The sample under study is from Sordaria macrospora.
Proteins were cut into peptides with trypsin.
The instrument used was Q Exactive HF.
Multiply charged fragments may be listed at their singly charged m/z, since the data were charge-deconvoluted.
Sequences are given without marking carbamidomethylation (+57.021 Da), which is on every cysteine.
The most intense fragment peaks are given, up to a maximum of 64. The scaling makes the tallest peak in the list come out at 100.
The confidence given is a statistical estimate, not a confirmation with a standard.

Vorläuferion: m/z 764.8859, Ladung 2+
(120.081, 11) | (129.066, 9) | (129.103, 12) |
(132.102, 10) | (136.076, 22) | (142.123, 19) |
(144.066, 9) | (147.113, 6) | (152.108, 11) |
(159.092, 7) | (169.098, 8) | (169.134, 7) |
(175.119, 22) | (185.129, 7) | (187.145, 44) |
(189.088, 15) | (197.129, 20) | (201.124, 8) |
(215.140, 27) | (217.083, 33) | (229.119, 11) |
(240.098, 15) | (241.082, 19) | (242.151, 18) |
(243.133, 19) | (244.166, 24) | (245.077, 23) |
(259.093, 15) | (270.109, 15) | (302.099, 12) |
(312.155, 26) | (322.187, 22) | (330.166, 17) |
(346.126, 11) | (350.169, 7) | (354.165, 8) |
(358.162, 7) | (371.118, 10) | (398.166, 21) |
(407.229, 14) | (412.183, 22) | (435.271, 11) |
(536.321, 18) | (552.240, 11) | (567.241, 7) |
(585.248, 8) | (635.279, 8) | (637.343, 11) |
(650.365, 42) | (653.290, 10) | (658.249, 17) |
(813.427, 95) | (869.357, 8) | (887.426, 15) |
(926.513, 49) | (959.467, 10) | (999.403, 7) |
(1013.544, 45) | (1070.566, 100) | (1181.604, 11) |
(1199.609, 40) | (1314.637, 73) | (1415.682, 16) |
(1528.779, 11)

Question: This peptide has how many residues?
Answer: It has 13 residues.

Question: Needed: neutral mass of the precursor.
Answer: Taking the proton mass 1.00728 off the m/z and then multiplying by 2 gives 1527.757 Da.

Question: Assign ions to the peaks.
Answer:
  175.12 y1
  322.19 y2
  435.27 y3
  536.32 y4
  650.37 y5
  813.43 y6
  926.51 y7
  1013.54 y8
  1070.57 y9
  1199.61 y10
  1314.64 y11
  1415.68 y12
  215.14 b2
  330.17 b3
  1181.60 y10-18
  197.13 b2-18
  312.16 b3-18
  585.25 b6-18
  187.15 a2
  189.09 internal-TD-28
  201.12 internal-SL
  217.08 internal-TD
  245.08 internal-DE
  302.10 internal-DEG
  346.13 internal-TDE
  120.08 F immonium
  136.08 Y immonium

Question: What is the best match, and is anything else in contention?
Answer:
1) LTDEGSLYNTIFR - very high

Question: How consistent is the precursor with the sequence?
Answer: With a calculated m/z of 764.8857, the error comes to +0.2 ppm.